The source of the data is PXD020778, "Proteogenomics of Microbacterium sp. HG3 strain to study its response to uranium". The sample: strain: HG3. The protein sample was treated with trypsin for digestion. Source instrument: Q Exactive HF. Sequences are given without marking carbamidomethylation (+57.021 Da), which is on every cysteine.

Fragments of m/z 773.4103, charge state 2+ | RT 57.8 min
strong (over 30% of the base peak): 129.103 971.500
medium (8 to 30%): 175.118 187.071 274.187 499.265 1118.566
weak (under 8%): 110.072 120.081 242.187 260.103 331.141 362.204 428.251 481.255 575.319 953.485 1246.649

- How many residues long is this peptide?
  Number of residues: 13.

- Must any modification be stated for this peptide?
  Modifications to report: none.

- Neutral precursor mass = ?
  1544.806 Da, the result of (m/z minus 1.00728) times 2.

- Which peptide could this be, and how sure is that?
  DAIKFPDFIHSQK (confident)

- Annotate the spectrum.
  362.204 = y(3) | 499.265 = y(4) | 971.500 = y(8) | 1118.566 = y(9) | 1246.649 = y(10) | 187.071 = b(2) | 428.251 = b(4) | 575.319 = b(5) | 129.103 = y(1)-H2O | 481.255 = y(4)-H2O | 953.485 = y(8)-H2O | 242.187 = internal IK | 110.072 = immonium H | 120.081 = immonium F

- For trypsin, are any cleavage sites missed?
  1 skipped, after K4.

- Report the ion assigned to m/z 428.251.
  The annotation at m/z 428.251 is b(4), which stands for the first 4 residues (DAIK), charge 1+.